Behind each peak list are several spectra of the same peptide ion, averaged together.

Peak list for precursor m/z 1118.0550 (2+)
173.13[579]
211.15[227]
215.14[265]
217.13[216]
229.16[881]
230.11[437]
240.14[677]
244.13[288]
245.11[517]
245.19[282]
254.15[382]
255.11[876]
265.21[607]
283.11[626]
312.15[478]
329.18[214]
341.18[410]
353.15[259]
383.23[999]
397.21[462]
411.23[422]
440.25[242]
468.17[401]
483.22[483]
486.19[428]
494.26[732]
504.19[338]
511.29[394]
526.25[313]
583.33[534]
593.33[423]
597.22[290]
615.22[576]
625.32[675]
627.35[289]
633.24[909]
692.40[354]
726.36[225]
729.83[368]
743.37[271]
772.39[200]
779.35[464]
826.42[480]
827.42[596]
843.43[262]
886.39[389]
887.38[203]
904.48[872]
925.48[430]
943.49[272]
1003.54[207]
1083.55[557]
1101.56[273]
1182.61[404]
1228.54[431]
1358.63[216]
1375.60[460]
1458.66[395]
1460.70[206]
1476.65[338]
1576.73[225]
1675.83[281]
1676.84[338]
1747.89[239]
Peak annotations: b6 = 633.24, b6-H2O = 615.22, b13 = 1375.60, b12 = 1228.54, b5-H2O = 486.19, b14-H2O = 1458.66, b9 = 886.39, b14 = 1476.65, b5 = 504.19, y2 = 245.19, b9 M+1 = 887.38
Top candidate: EASTDEPGVNDLFTVGTVASIL (prob. 90%)
Elemental formula: C97H155N23O37; Theoretical neutral mass: 2234.0954 Da; Intensity explained: 18%; Residues the ladder does not order: E1-D5, P7-V9, N10-L12, V15-S20

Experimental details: The specimen is from Escherichia coli. The peptide ions were fragmented by HCD.